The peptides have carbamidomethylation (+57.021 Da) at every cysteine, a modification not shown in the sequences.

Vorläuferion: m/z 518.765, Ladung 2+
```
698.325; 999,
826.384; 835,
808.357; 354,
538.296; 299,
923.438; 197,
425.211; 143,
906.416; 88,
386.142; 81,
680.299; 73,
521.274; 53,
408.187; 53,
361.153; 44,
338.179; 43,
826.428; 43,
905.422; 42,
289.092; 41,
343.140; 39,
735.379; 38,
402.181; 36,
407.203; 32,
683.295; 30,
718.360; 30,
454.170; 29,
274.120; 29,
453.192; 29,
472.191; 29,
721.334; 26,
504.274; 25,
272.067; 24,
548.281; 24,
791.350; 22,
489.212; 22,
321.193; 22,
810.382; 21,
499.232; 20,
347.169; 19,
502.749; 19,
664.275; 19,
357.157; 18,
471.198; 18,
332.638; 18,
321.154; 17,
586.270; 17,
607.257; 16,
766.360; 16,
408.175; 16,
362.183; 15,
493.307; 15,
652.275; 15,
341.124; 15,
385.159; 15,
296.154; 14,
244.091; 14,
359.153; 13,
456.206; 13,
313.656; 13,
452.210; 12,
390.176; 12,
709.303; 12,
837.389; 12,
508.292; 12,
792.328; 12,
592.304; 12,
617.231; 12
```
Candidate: LPQCLSYR
Estimated probability: 0.50
Runners-up: IPQCLSYR (prob. 0.50)
Leucine and isoleucine cannot be told apart here.
Precursor neutral mass: 1035.515 Da
Peak assignments (best match): y5 = 698.325, y6 = 826.384, y4 = 538.296, y7 = 923.438, y3 = 425.211, y7-17 = 906.416, y4-17 = 521.274, y3-17 = 408.187, int(CLS) = 361.153, y2 = 338.179, y7-18 = 905.422, int(CLS-18) = 343.140, int(QCL) = 402.181, y3-18 = 407.203, int(CL) = 274.120, int(QCLS) = 489.212, b3-18 = 321.193, b4 = 499.232, y2-17 = 321.154

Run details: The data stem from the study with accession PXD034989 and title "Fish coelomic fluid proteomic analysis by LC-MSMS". Proteolysis was carried out with trypsin. Spectrometer: timsTOF Pro.